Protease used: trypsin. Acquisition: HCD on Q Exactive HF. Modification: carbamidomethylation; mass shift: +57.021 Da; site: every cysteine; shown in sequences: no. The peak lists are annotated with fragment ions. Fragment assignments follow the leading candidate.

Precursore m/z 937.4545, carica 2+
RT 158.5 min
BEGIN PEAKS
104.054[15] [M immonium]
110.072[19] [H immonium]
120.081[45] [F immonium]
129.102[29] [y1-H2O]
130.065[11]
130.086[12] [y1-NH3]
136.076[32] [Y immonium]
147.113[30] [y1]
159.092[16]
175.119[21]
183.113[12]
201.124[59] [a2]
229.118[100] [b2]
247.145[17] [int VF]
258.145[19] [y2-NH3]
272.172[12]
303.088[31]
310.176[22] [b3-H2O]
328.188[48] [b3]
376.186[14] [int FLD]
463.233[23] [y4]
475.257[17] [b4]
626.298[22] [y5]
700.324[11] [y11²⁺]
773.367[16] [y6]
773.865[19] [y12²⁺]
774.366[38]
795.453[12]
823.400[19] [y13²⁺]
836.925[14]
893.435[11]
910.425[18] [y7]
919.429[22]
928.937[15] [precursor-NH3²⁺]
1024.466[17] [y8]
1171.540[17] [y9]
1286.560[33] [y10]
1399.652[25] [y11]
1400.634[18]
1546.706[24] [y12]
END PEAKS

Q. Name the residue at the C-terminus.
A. K (lysine).

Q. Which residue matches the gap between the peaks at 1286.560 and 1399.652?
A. Gap of 113.092 observed, consistent with residue mass 113.084 for leucine or isoleucine (L/I).

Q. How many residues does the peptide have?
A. A total of 15 residues.

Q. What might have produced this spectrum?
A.
1) EVVFLDFNHFYGMQK - 99%

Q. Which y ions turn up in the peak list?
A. y1, y4, y5, y6, y7, y8, y9, y10, y11, y12 and y13.

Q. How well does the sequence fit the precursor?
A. With a calculated m/z of 937.4507, the error comes to +4.0 ppm.